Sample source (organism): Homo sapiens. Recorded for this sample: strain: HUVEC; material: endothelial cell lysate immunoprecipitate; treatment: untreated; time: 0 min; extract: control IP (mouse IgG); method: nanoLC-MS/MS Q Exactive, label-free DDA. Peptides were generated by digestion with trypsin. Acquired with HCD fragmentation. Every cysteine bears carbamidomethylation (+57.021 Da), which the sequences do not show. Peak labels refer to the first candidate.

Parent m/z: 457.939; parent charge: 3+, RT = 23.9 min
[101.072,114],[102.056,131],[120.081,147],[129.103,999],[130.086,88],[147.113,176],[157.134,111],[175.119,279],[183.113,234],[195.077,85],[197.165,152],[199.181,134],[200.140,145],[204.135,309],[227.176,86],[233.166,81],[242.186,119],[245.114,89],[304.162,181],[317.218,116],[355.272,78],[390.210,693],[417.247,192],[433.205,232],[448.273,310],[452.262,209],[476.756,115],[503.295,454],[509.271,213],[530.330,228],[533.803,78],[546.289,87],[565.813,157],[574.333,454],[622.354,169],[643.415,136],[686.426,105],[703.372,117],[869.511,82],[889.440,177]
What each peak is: 175.119 -> y1, 390.210 -> y3, 503.295 -> y4, 574.333 -> y5, 703.372 -> y6, 889.440 -> y8, 509.271 -> y9++, 565.813 -> y10++, 622.354 -> y11++, 242.186 -> b2, 355.272 -> b3, 869.511 -> b8, 452.262 -> precursor-NH3+++, 101.072 -> immonium Q, 102.056 -> immonium E
Match: KLLKDAEALSQR
Chance of being right: 99%
Chemical formula: C59H106N18O19; Share of listed intensity explained: 43%; Bonds covered: 9 of 11; Protein: Myosin-10 (MYH10, P35580); Location: 1396-1407